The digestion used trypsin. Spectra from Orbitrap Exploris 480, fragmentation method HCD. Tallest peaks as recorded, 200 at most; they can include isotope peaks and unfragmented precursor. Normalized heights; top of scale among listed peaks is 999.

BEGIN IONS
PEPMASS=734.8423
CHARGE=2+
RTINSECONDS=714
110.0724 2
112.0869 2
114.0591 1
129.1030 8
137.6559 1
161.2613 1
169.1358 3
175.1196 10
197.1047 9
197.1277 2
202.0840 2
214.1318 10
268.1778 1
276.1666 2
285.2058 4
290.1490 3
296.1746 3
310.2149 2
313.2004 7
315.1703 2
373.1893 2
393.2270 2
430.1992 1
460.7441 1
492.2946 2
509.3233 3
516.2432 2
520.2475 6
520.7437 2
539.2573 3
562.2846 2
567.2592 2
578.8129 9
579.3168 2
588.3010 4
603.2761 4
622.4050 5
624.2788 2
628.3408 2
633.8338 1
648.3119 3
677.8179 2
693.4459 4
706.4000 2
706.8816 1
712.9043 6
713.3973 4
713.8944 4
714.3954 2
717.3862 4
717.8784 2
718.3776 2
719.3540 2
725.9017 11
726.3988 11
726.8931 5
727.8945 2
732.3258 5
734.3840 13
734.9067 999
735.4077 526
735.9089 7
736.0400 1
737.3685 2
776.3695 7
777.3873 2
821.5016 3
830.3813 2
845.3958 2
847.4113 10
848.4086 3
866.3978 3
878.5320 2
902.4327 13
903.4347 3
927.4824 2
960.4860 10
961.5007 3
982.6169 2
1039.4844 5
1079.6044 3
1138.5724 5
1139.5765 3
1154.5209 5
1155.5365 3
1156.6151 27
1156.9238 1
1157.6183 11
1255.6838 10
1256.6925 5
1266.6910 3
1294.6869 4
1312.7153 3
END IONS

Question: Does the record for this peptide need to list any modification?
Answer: The answer is no.

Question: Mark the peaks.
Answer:
- 110.0724: imm. H
- 112.0869: imm. R-NH3
- 175.1196: y1
- 202.0840: b2
- 290.1490: y2
- 315.1703: b3
- 430.1992: b4
- 516.2432: y4
- 520.2475: y9²⁺
- 567.2592: b5
- 603.2761: y5
- 624.2788: b6
- 677.8179: y12²⁺
- 719.3540: b7-H2O
- 732.3258: y6
- 737.3685: b7
- 845.3958: y7
- 866.3978: b8
- 902.4327: y8
- 903.4347: y8+i
- 1039.4844: y9
- 1154.5209: y10

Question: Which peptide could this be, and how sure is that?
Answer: NSIDHGIESPEDR
Match confidence: 99%